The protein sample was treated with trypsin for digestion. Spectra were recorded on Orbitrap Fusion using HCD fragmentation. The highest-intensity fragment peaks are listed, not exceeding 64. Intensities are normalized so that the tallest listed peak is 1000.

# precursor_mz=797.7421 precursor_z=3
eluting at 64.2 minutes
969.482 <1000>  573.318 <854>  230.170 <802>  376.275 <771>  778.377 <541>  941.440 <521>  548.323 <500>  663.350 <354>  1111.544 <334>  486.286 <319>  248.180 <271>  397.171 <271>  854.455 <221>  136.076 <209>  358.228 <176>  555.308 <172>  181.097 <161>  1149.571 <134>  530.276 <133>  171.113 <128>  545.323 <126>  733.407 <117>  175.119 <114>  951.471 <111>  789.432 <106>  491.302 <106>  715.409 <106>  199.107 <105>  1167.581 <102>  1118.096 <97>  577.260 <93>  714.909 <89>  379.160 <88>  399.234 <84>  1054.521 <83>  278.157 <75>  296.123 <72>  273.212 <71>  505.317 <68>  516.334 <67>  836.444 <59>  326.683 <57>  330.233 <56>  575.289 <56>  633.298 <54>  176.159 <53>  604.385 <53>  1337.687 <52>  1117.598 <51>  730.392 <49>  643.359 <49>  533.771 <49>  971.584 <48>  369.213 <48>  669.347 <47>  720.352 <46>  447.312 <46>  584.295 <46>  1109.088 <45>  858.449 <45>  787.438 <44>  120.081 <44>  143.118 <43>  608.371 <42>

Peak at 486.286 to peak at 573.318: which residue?
Observed difference: 87.032. Matching residue: serine (S). Residue mass: 87.032.

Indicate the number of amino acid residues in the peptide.
A total of 18 residues.

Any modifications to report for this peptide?
Yes, it has a TMT 6/10/11-plex tag on the N-terminus and a TMT 6/10/11-plex tag on K18.

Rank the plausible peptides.
[TMT6plex]-QQSPPSDPTLGLYDDGDK[TMT6plex] - 99%

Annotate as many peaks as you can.
136.076	immonium Y
143.118	int LG-CO
171.113	int LG
181.097	int PT-H2O
199.107	int PT
230.170	whole tag
330.233	a1
358.228	b1
369.213	int PTLG
376.275	y1
397.171	int PPSD
486.286	b2
491.302	y2
545.323	a3
548.323	y3
555.308	b3-H2O
573.318	b3
663.350	y4
778.377	y5
836.444	b6-H2O
854.455	b6
941.440	y6
951.471	b7-H2O
969.482	b7
1054.521	y7
1111.544	y8
1149.571	b9-H2O
1167.581	b9
1337.687	b11

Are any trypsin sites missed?
None were missed.